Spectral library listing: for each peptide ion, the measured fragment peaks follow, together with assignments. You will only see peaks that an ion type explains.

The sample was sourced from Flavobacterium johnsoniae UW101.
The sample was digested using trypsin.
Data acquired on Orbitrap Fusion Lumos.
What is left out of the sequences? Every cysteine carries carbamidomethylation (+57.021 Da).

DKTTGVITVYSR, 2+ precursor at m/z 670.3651
136.076 <3> (immonium Y), 175.119 <6> (y1+), 226.119 <38> (b2-H2O+), 227.103 <4> (b2-NH3+), 240.134 <2> (int TGV-H2O), 244.129 <32> (b2+)
258.145 <5> (int TGV), 262.151 <3> (y2+), 327.167 <8> (b3-H2O+), 331.198 <3> (int KTT), 345.177 <14> (b3+), 359.193 <5> (int TTGV)
408.188 <3> (y3-NH3+), 425.215 <8> (y3+), 428.215 <4> (b4-H2O+), 446.225 <4> (b4+), 524.283 <8> (y4+), 574.320 <2> (a6+)
584.306 <3> (b6-H2O+), 602.315 <4> (b6+), 612.852 <5> (y11++), 625.331 <28> (y5+), 661.359 <6> (p-H2O++), 715.398 <3> (b7+)
738.415 <46> (y6+), 837.483 <16> (y7+), 894.505 <62> (y8+), 977.542 <4> (y9-H2O+), 995.552 <87> (y9+), 1078.589 <18> (b10+)
1096.599 <100> (y10+)
Certainty: 0.99

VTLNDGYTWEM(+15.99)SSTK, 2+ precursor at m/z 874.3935
147.113 <18> (y1+), 173.128 <63> (a2+), 183.113 <31> (b2-H2O+), 187.144 <25> (int TL-CO), 201.123 <52> (b2+), 215.139 <27> (int TL)
230.077 <25> (int ND), 422.224 <66> (y4+), 884.377 <47> (y7+), 985.432 <100> (y8+), 1205.514 <61> (y10+), 1320.545 <37> (y11+)
Certainty: 0.99

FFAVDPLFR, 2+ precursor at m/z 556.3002
120.080 <60> (immonium F), 175.119 <8> (y1+), 191.118 <3> (int FA-CO), 219.113 <5> (int FA), 267.149 <57> (a2+), 295.144 <25> (b2+)
366.181 <11> (b3+), 515.296 <5> (y4-NH3+), 532.324 <100> (y4+), 647.351 <11> (y5+), 746.419 <13> (y6+), 817.456 <49> (y7+)
964.521 <7> (y8+)
Certainty: 0.99

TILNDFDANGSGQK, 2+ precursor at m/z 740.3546
129.102 <4> (y1-H2O+), 130.086 <2> (y1-NH3+), 147.112 <3> (y1+), 187.143 <100> (a2+), 200.138 <3> (int LN-CO), 215.138 <50> (b2+)
228.134 <8> (int LN), 230.077 <5> (int ND), 328.221 <3> (b3+), 331.169 <2> (y7++), 332.191 <5> (y3+), 343.161 <12> (int LND)
377.144 <3> (int NDF), 378.129 <2> (int DFD), 419.223 <4> (y4+), 476.246 <15> (y5+), 573.260 <3> (y6-NH3+), 590.288 <12> (y6+)
644.299 <2> (y7-NH3+), 661.325 <21> (y7+), 759.321 <2> (y8-NH3+), 776.351 <23> (y8+), 906.401 <3> (y9-NH3+), 923.419 <26> (y9+)
1021.418 <4> (y10-NH3+), 1038.446 <27> (y10+), 1134.478 <3> (y11-H2O+), 1135.461 <7> (y11-NH3+), 1152.488 <35> (y11+), 1248.553 <7> (y12-NH3+)
1265.572 <29> (y12+)
Certainty: 0.99

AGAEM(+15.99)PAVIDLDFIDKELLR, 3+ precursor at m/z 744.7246
175.119 <25> (y1+), 200.103 <34> (b3+), 268.166 <74> (int PAV), 329.145 <25> (b4+), 412.184 <21> (b5-CH4SO+), 496.278 <21> (int PAVID)
658.424 <83> (y5+), 773.452 <82> (y6+), 794.956 <23> (y13++), 830.475 <36> (y14++), 878.995 <56> (y15++), 879.496 <75> (y15++ isotope)
886.537 <45> (y7+), 1033.604 <69> (y8+), 1148.631 <100> (y9+), 1261.716 <50> (y10+), 1376.740 <95> (y11+), 1489.829 <58> (y12+)
1490.828 <63> (y12+ isotope)
Certainty: 0.99

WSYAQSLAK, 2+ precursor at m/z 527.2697
129.102 <18> (y1-H2O+), 130.086 <14> (y1-NH3+), 136.075 <24> (immonium Y), 147.112 <21> (y1+), 159.091 <100> (immonium W), 218.149 <16> (y2+)
246.123 <10> (a2+), 274.118 <13> (b2+), 418.266 <23> (y4+), 529.295 <7> (y5-NH3+), 546.323 <13> (y5+), 617.361 <44> (y6+)
780.423 <45> (y7+), 867.455 <66> (y8+)
Certainty: 0.99